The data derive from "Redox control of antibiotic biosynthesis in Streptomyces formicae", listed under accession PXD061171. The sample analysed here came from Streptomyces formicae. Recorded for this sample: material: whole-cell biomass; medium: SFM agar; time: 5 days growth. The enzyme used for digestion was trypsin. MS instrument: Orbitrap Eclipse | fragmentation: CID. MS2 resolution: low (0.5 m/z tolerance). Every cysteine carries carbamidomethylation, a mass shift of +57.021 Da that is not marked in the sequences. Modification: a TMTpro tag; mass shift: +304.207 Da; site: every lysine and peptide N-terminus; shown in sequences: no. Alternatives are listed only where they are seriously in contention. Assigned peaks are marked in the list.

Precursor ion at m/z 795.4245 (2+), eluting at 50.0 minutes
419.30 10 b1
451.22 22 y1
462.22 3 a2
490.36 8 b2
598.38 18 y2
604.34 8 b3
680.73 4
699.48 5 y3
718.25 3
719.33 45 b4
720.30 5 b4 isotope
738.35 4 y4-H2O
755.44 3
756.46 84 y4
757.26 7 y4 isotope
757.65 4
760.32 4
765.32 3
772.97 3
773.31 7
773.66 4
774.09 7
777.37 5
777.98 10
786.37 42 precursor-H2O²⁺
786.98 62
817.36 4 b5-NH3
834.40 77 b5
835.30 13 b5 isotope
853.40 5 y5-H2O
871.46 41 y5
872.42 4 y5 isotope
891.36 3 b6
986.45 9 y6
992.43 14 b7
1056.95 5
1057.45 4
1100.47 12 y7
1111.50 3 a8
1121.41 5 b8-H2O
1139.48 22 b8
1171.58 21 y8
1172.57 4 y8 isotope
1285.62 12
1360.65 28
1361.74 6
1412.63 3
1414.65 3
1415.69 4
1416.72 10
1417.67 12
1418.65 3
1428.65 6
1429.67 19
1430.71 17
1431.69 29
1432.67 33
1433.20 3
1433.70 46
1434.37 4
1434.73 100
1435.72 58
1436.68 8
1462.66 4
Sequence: NANDDGTFK
Match probability: 99%
Alternatives: -
PTMs: only the fixed ones
Formula: C56[13C]14H110N14[15N]4O23
Monoisotopic mass: 1588.8342 Da
Precursor mass error: +0.1 ppm
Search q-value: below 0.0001
Observed mass: 1588.834 Da
Order taken from the database: none